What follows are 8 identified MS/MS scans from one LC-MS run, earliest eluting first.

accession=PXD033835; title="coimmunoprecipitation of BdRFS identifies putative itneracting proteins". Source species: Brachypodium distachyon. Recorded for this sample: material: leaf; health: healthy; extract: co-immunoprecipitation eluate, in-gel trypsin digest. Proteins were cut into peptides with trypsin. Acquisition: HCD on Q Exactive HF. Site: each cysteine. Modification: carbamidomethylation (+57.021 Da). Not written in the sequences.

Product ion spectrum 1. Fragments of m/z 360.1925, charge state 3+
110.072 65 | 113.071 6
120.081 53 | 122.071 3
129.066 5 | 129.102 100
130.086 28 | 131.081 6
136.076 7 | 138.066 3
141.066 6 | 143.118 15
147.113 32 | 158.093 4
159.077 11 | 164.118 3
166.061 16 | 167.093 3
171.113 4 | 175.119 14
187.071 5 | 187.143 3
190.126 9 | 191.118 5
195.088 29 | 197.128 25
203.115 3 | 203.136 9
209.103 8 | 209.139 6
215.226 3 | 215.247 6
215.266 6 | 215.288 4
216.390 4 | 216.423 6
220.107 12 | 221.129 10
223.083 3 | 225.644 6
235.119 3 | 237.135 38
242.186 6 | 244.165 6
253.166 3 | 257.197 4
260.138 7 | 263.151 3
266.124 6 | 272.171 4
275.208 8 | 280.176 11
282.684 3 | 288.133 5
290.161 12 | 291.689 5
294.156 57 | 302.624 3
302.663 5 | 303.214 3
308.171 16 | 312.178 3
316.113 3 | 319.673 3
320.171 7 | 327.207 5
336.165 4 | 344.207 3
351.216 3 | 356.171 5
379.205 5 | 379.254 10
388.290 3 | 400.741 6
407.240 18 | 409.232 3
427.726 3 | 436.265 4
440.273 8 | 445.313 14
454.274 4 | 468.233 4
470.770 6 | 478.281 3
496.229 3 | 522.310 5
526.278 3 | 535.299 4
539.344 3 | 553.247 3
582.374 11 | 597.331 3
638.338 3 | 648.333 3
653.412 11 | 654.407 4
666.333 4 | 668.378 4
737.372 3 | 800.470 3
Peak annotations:
mz,ion
147.113,y1
303.214,y2
440.273,y3
539.344,y4
668.378,y5
427.726,y7²⁺
129.102,y1-H2O
130.086,y1-NH3
522.310,y4-NH3
197.128,a2
110.072,imm(H)
Hits:
#1 (pyro)-QLDAEVHRK (confidence 95%)
Mods: cyclisation to pyroglutamate on the N-terminus; Molecular formula: C46H75N15O15; Cleavages seen: 6 of 8; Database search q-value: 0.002

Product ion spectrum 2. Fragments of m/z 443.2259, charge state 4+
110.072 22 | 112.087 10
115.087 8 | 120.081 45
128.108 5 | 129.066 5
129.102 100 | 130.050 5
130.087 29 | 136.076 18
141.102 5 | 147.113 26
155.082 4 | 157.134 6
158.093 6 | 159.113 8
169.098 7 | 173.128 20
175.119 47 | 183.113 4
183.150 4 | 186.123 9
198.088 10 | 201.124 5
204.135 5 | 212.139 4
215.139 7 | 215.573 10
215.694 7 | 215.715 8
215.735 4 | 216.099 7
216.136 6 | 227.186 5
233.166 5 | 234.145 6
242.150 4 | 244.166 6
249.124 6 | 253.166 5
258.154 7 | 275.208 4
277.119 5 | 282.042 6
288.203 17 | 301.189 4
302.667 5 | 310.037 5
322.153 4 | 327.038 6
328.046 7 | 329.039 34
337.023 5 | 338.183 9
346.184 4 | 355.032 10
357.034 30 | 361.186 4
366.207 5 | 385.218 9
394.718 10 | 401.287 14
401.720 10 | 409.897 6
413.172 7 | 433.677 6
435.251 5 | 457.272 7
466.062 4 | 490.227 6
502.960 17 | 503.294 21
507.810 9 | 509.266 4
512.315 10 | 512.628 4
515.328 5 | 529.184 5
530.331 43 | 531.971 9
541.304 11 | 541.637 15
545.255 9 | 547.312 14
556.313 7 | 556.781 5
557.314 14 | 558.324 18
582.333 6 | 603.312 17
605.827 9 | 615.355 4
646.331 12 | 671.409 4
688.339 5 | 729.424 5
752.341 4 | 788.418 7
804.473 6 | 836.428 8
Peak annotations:
mz,ion
147.113,y1
836.428,y7
556.781,y9²⁺
545.255,b5
129.102,y1-H2O
130.087,y1-NH3
212.139,b2-H2O
120.081,imm(F)
Hits:
#1 KTEGELFETEKETTK (confidence 90%)
Mods: none; Molecular formula: C76H124N18O30; Cleavages seen: 4 of 14; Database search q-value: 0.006

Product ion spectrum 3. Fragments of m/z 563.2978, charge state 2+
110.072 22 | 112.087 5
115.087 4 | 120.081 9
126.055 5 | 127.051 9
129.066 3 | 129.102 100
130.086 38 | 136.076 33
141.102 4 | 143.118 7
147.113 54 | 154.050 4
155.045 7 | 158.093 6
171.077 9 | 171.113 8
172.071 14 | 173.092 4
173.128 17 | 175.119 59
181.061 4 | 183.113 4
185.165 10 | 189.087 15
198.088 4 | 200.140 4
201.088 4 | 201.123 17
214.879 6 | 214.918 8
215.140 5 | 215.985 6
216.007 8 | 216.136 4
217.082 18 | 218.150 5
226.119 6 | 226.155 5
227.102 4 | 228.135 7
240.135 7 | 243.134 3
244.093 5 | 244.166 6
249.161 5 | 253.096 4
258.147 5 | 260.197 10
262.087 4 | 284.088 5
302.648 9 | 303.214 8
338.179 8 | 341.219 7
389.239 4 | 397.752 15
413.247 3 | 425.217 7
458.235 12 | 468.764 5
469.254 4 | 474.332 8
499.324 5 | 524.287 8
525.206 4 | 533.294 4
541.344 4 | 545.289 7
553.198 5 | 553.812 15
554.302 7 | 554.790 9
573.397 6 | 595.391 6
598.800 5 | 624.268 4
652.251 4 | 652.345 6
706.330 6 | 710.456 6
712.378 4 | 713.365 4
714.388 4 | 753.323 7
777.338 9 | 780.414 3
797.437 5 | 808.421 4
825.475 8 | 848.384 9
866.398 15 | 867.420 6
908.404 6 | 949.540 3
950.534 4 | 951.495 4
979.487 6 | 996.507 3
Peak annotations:
mz,ion
147.113,y1
260.197,y2
474.332,y4
573.397,y5
710.456,y6
825.475,y7
413.247,y7²⁺
172.071,b2
553.198,b5
753.323,b7
866.398,b8
979.487,b9
129.102,y1-H2O
130.086,y1-NH3
468.764,y8-H2O²⁺
469.254,y8-NH3²⁺
155.045,b2-NH3
284.088,b3-NH3
848.384,b8-H2O
525.206,a5
951.495,a9
554.790,p-NH3²⁺
110.072,imm(H)
Hits:
#1 GNEDHVTLIK (confidence 99%)
Mods: none; Molecular formula: C48H80N14O17; Cleavages seen: 8 of 9; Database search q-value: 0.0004

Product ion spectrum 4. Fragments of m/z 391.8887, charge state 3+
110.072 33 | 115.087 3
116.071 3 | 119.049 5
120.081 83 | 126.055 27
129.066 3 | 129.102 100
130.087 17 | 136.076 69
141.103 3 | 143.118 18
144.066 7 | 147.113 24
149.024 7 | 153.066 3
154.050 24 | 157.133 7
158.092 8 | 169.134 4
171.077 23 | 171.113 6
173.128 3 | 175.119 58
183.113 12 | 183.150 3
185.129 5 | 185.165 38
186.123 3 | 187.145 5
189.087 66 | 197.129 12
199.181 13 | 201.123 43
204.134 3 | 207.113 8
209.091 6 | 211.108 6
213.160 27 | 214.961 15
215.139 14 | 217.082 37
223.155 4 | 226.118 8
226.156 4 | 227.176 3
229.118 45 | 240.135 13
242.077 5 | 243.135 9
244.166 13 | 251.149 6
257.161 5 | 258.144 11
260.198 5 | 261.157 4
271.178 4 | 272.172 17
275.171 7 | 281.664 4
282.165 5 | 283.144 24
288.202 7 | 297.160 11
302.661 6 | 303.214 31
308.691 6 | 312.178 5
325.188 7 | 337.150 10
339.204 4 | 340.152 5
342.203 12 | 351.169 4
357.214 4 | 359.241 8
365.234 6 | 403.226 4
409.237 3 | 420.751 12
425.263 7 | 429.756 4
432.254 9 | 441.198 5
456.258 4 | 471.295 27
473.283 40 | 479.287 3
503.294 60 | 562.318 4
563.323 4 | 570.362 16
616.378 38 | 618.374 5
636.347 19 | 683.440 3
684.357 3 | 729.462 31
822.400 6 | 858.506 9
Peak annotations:
mz,ion
175.119,y1
303.214,y2
432.254,y3
503.294,y4
616.378,y5
308.691,y5²⁺
729.462,y6
365.234,y6²⁺
858.506,y7
429.756,y7²⁺
479.287,y8²⁺
217.082,b2
158.092,y1-NH3
420.751,y7-H2O²⁺
189.087,a2
342.203,internal-VEL
Hits:
#1 SEVELIAEKR (confidence 99%)
Mods: none; Molecular formula: C50H88N14O18; Cleavages seen: 8 of 9; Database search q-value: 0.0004

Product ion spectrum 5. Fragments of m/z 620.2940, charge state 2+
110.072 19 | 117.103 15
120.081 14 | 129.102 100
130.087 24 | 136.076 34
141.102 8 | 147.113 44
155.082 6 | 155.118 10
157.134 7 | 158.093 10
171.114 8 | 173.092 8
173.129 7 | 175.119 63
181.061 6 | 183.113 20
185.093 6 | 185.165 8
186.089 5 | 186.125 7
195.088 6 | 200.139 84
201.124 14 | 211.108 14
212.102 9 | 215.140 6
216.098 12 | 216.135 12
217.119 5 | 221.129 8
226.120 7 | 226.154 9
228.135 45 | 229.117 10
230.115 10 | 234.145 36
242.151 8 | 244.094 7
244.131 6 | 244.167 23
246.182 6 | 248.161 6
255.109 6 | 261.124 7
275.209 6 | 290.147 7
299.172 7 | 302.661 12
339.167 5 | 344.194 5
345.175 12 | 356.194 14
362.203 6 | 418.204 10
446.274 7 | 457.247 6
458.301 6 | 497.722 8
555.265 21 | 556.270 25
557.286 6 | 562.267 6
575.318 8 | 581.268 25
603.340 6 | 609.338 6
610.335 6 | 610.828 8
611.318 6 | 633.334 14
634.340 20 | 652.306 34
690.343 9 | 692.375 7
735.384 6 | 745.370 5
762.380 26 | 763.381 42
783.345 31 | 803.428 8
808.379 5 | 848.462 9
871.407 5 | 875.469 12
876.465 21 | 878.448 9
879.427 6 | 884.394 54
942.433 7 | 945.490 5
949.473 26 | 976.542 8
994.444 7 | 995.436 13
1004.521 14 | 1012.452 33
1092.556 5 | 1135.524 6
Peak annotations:
mz,ion
175.119,y1
290.147,y2
418.204,y3
581.268,y4
652.306,y5
783.345,y6
884.394,y7
1012.452,y8
228.135,b2
356.194,b3
158.093,y1-NH3
994.444,y8-H2O
497.722,y8-H2O²⁺
211.108,b2-NH3
339.167,b3-NH3
200.139,a2
136.076,imm(Y)
Hits:
#1 NLQTMAYQDR (confidence 99%)
Mods: none; Molecular formula: C51H82N16O18S; Cleavages seen: 8 of 9; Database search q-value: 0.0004

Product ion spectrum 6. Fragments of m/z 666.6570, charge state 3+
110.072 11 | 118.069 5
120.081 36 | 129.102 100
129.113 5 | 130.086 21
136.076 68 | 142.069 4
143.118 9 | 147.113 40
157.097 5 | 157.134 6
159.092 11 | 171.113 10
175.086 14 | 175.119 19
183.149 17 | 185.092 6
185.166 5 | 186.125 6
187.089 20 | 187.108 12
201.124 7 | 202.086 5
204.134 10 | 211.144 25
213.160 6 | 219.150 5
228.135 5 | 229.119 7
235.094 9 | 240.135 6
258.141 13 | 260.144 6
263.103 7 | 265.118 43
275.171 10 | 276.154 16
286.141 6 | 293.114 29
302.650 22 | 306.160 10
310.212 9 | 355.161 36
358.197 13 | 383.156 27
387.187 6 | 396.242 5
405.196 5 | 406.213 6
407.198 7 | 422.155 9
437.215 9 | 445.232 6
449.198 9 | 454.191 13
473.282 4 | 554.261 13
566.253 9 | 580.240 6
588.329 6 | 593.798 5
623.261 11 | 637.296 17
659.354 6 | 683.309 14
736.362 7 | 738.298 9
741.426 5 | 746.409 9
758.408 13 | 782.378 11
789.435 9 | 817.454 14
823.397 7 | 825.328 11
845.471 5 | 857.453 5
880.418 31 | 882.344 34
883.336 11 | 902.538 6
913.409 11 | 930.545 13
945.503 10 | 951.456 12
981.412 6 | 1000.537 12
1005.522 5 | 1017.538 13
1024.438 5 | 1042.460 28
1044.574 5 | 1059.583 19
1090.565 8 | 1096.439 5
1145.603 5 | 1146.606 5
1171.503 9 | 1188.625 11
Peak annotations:
mz,ion
147.113,y1
204.134,y2
275.171,y3
406.213,y4
623.261,y6
738.298,y7
825.328,y8
882.344,y9
981.412,y10
1096.439,y11
260.144,b2
789.435,b7
1017.538,b9
129.102,y1-H2O
130.086,y1-NH3
186.125,y2-H2O
187.108,y2-NH3
258.141,y3-NH3
358.197,b6-NH3²⁺
286.141,internal-GLD
310.212,internal-PLV
136.076,imm(Y)
Hits:
#1 MKPLVYGLDVGSDGCMAGK (confidence 99%)
Mods: only the fixed ones; Molecular formula: C85H140N22O27S3; Cleavages seen: 12 of 18; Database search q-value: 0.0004

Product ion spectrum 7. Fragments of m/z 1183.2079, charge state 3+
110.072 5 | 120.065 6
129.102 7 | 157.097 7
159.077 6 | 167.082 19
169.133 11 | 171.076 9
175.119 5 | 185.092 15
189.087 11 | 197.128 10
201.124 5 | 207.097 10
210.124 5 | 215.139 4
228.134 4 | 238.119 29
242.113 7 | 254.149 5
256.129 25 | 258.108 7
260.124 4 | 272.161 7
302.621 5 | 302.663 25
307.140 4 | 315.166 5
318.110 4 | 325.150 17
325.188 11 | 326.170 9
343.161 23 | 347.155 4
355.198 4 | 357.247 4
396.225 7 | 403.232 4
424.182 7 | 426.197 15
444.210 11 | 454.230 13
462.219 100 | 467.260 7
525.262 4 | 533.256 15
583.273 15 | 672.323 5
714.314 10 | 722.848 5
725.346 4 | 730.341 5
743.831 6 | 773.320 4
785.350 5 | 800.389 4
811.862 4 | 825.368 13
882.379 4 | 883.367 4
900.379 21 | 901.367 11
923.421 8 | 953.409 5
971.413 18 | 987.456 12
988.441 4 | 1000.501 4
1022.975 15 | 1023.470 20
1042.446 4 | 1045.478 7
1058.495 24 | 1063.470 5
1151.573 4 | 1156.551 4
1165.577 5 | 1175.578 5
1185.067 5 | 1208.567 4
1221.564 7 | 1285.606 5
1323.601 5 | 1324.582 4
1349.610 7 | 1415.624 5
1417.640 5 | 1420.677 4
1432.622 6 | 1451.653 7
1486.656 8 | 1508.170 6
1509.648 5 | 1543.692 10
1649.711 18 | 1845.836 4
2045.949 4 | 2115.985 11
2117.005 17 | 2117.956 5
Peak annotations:
mz,ion
120.065,y1
207.097,y2
462.219,y5
533.256,y6
1432.622,y14
201.124,b2
773.320,b8
1023.470,b10
1323.601,b12
1486.656,b13
743.831,b13²⁺
1649.711,b14
825.368,b14²⁺
1845.836,b16
923.421,b16²⁺
987.456,b17²⁺
1022.975,b18²⁺
2115.985,b19
1058.495,b19²⁺
1156.551,b21²⁺
1349.610,b24²⁺
1508.170,b27²⁺
1543.692,b28²⁺
189.087,y2-H2O
260.124,y3-H2O
347.155,y4-H2O
444.210,y5-H2O
238.119,internal-APS-H2O
256.129,internal-APS
258.108,internal-ADA
318.110,internal-MAD
325.188,internal-PVQ
326.170,internal-PVE
343.161,internal-PSAS
396.225,internal-PVQA
454.230,internal-PVEQ
467.260,internal-PVQAA
583.273,internal-PVEQE
714.314,internal-PVEQEM
110.072,imm(H)
2117.005,b19 13C
Hits:
#1 LSGDDVGELHYHYYPVQAAPVEQEMADAPSAST (confidence 99%)
Mods: none; Molecular formula: C155H227N39O55S; Cleavages seen: 16 of 32; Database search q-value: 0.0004

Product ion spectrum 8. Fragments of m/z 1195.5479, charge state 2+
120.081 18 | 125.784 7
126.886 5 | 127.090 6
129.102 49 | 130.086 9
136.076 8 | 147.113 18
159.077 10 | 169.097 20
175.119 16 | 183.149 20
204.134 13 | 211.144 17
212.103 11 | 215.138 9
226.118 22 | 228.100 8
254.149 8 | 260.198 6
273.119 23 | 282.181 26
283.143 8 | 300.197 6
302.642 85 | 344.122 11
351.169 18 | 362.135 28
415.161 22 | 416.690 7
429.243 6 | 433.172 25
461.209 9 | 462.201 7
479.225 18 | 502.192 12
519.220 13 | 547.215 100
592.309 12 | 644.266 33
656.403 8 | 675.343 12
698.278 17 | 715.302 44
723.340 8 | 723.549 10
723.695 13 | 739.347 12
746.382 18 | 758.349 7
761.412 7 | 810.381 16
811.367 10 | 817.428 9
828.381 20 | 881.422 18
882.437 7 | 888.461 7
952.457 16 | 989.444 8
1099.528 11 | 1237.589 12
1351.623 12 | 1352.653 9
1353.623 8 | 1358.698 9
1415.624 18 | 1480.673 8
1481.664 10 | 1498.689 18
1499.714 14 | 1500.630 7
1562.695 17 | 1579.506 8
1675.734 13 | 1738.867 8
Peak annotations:
mz,ion
147.113,y1
204.134,y2
351.169,y3
479.225,y4
592.309,y5
739.347,y6
810.381,y7
881.422,y8
952.457,y9
1099.528,y10
1415.624,y13
1562.695,y14
362.135,b3
433.172,b4
547.215,b5
644.266,b6
715.302,b7
828.381,b8
129.102,y1-H2O
130.086,y1-NH3
462.201,y4-NH3
746.382,y7-CH4SO
888.461,y9-CH4SO
1237.589,y12-CH4SO
1351.623,y13-CH4SO
1498.689,y14-CH4SO
344.122,b3-H2O
415.161,b4-H2O
698.278,b7-NH3
811.367,b8-NH3
519.220,a5
159.077,internal-SA
169.097,internal-PA
212.103,internal-NP
273.119,internal-SAN
282.181,internal-PAL
120.081,imm(F)
136.076,imm(Y)
Hits:
#1 (pyro)-QYSANPALFNSDFAAAM(ox)IQM(ox)GK (confidence 99%)
Mods: cyclisation to pyroglutamate on the N-terminus, oxidation on M17 and oxidation on M20; Molecular formula: C105H156N26O34S2; Cleavages seen: 17 of 21; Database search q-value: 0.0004